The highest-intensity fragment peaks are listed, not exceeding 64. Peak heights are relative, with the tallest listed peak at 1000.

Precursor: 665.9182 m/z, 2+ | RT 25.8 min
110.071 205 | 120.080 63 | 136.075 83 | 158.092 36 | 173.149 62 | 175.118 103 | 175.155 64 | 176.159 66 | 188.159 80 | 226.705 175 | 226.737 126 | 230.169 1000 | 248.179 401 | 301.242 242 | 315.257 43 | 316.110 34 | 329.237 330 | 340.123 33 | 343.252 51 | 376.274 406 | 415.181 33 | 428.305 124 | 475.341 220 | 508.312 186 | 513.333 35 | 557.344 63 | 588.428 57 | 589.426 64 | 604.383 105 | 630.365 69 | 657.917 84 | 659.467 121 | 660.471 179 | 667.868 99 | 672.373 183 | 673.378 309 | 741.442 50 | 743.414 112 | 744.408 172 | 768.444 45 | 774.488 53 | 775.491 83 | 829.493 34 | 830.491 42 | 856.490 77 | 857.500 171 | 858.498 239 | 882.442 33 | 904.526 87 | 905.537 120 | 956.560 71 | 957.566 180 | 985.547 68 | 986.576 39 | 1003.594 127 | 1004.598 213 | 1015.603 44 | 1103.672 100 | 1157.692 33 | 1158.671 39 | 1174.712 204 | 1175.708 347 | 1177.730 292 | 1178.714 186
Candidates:
1. (+229.16)-VVEDALVK(+229.16) | very high, 99%
Modified residues: a TMT 6/10/11-plex tag on the N-terminus and a TMT 6/10/11-plex tag on K8 | Molecular formula: C55[13C]8H109N11[15N]2O17 | Monoisotopic mass: 1329.8273 Da | Precursor mass error: -4.1 ppm | Matched intensity: 35% | Backbone bonds with an ion: 7 of 7 | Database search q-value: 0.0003 | Precursor neutral mass: 1329.822 Da | Order taken from the database: none
Identified fragments:
110.071 205 "?" | 120.080 63 "?" | 136.075 83 "?" | 158.092 36 "?" | 173.149 62 "?" | 175.118 103 "?" | 175.155 64 "?" | 176.159 66 "?" | 188.159 80 "?" | 226.705 175 "?" | 226.737 126 "?" | 230.169 1000 "tag ion" | 248.179 401 "?" | 301.242 242 "a1" | 315.257 43 "?" | 316.110 34 "int(EDA)" | 329.237 330 "b1" | 340.123 33 "?" | 343.252 51 "?" | 376.274 406 "y1" | 415.181 33 "int(VEDA)" | 428.305 124 "b2" | 475.341 220 "y2" | 508.312 186 "?" | 513.333 35 "?" | 557.344 63 "b3" | 588.428 57 "y3" | 589.426 64 "?" | 604.383 105 "?" | 630.365 69 "?" | 657.917 84 "?" | 659.467 121 "y4" | 660.471 179 "?" | 667.868 99 "?" | 672.373 183 "b4" | 673.378 309 "?" | 741.442 50 "?" | 743.414 112 "b5" | 744.408 172 "?" | 768.444 45 "?" | 774.488 53 "y5" | 775.491 83 "?" | 829.493 34 "?" | 830.491 42 "?" | 856.490 77 "b6" | 857.500 171 "?" | 858.498 239 "?" | 882.442 33 "?" | 904.526 87 "?" | 905.537 120 "?" | 956.560 71 "?" | 957.566 180 "?" | 985.547 68 "?" | 986.576 39 "?" | 1003.594 127 "?" | 1004.598 213 "?" | 1015.603 44 "?" | 1103.672 100 "?" | 1157.692 33 "?" | 1158.671 39 "?" | 1174.712 204 "?" | 1175.708 347 "?" | 1177.730 292 "?" | 1178.714 186 "?"

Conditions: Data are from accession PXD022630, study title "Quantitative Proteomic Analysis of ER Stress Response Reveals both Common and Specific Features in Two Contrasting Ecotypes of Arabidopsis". The material is from Arabidopsis thaliana. Sample conditions: material: whole seedlings. Digestion: trypsin. Recorded with HCD fragmentation (instrument: Q Exactive).